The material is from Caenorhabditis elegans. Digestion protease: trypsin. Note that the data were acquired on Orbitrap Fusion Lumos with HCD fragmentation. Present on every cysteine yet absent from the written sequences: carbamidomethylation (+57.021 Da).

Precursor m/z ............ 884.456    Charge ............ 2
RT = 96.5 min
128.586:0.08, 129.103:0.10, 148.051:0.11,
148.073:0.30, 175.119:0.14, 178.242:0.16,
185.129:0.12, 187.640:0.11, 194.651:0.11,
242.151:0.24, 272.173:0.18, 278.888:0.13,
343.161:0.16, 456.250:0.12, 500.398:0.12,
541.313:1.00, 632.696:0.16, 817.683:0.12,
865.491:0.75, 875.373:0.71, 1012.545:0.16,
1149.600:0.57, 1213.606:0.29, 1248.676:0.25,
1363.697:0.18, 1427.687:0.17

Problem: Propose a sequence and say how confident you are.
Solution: LAGVDVSNM(+15.99)PNIPTAPR (confidence 99%)

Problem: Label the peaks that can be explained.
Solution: 175.119 = y1; 272.173 = y2; 541.313 = y5; 865.491 = y8; 1213.606 = y11; 1427.687 = y13; 185.129 = b2; 242.151 = b3; 456.250 = b5; 1149.600 = y11-CH4SO; 1248.676 = y12-CH4SO; 1363.697 = y13-CH4SO; 343.161 = internal AGVD

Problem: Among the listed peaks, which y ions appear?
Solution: y1, y2, y5, y8, y11 and y13.

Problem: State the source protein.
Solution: Probable glycylpeptide N-tetradecanoyltransferase (nmt-1, P46548), residues 40 to 56.